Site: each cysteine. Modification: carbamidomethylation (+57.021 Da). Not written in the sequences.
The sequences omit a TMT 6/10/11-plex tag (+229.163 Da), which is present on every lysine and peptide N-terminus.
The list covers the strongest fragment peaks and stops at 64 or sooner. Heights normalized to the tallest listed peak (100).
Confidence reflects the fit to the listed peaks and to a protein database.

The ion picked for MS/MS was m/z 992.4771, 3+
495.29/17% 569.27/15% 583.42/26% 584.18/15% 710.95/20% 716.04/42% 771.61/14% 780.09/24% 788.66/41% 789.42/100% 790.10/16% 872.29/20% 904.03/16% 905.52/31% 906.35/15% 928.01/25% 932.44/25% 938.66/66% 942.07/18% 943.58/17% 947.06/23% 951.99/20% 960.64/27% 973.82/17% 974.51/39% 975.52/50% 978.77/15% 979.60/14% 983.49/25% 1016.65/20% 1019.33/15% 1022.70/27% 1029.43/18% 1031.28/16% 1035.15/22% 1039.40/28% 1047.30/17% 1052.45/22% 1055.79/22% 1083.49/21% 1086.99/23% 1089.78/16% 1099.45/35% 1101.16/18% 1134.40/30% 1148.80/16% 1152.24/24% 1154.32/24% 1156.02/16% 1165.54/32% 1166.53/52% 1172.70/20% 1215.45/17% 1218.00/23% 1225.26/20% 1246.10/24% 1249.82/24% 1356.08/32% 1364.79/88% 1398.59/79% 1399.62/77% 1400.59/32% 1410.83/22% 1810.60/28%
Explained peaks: y6+ = 872.29, y9+ = 1099.45, y12+ = 1398.59, y16++ = 905.52, y17++ = 978.77, y18++ = 1047.30, b2+ = 495.29, b8+ = 1165.54, b8++ = 583.42, b12++ = 788.66, b15++ = 938.66, b16++ = 973.82, b18++ = 1052.45, b12-H2O++ = 780.09, y12+ 13C = 1399.62
Call: HQGSELHFPSVQPSDAGVYICTCR with an M+1 precursor
Estimated confidence: tentative, 60%
Neutral mass: 2974.409 Da (M+1 peak)

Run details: Species: Homo sapiens. Proteins were proteolysed with trypsin. Instrument and fragmentation method: Orbitrap Fusion, CID. MS2 resolution: low (0.5 m/z tolerance).